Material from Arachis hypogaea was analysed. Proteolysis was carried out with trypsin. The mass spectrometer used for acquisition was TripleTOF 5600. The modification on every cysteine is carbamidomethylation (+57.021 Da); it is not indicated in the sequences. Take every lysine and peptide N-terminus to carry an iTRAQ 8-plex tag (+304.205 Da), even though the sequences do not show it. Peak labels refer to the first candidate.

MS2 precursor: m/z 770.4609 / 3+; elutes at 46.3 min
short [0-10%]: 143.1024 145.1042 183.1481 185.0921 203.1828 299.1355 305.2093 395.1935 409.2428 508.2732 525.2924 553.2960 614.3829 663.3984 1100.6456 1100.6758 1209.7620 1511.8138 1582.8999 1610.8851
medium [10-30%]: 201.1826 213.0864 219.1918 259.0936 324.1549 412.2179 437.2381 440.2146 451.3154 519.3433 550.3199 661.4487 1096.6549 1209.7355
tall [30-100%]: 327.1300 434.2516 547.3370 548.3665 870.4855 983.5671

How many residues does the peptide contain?
Residues: 15.

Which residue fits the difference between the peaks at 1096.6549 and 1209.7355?
A residue mass of 113.0841, that of leucine or isoleucine (L/I), matches the observed gap of 113.0806.

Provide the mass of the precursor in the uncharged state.
2308.361 Da, which is the difference m/z − 1.00728 multiplied by 3.

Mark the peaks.
451.3154 is y1+; 548.3665 is y2+; 661.4487 is y3+; 1100.6758 is y7+; 434.2516 is b1+; 547.3370 is b2+; 870.4855 is b5+; 983.5671 is b6+; 1096.6549 is b7+; 1209.7355 is b8+; 519.3433 is a2+; 185.0921 is internal PD-CO; 213.0864 is internal PD; 324.1549 is internal PPE; 327.1300 is internal PDN; 437.2381 is internal IPPE; 440.2146 is internal LPDN; 550.3199 is internal PPELI; 553.2960 is internal PDNIL; 305.2093 is intact tag

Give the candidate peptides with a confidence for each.
EIPPELILPDNILPK, 99%

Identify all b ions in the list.
b1, b2, b5, b6, b7 and b8.

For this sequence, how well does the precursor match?
Calculated m/z 770.4695 implies an error of -11.2 ppm.